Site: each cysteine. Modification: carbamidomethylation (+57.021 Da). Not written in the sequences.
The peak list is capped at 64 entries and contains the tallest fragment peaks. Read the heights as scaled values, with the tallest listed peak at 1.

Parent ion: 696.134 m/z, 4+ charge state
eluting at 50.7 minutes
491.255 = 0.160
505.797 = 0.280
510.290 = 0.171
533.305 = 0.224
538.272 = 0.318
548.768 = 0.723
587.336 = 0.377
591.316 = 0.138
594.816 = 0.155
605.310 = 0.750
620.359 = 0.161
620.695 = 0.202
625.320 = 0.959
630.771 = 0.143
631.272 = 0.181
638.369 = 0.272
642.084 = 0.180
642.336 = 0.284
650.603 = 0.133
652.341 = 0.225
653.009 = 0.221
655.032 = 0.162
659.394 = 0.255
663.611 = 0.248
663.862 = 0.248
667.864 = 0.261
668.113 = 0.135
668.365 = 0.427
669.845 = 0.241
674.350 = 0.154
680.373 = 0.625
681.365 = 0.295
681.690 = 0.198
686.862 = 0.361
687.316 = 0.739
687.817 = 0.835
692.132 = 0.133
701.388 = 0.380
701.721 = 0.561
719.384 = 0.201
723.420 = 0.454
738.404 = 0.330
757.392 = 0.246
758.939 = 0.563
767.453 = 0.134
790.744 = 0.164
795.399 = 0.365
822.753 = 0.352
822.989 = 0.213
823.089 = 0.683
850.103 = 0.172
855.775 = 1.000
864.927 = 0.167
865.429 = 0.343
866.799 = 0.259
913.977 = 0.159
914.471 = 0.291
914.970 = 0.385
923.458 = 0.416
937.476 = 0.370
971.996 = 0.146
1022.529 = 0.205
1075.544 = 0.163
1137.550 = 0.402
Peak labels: 533.305 y_5 | 680.373 y_6 | 795.399 y_7 | 923.458 y_8 | 1022.529 y_9 | 1137.550 y_10 | 591.316 y_16 3+ | 505.797 b_10 2+ | 659.394 b_13 2+ | 723.420 b_14 2+ | 758.939 b_15 2+ | 822.989 b_16 2+ | 587.336 b_17 3+ | 620.359 b_18 3+ | 701.388 b_20 3+ | 620.695 b_18 3+ M+1 | 701.721 b_20 3+ M+1
Suggested sequence: VAAARQRSGLPPIQAKDVQDFGTSRL
Reliability: 90%
Other candidates: none close
Mods: none
Share of listed intensity explained: 28%
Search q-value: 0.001
Organism: Chlamydomonas reinhardtii
Residues whose order the peaks leave open: V1-L10, P11-I13, G22-L26

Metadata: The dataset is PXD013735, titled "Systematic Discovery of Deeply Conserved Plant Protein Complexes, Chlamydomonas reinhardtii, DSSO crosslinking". Sample: Chlamydomonas reinhardtii. Proteins were subjected to digestion with chymotrypsin. MS/MS on Orbitrap Fusion Lumos, fragmentation by CID.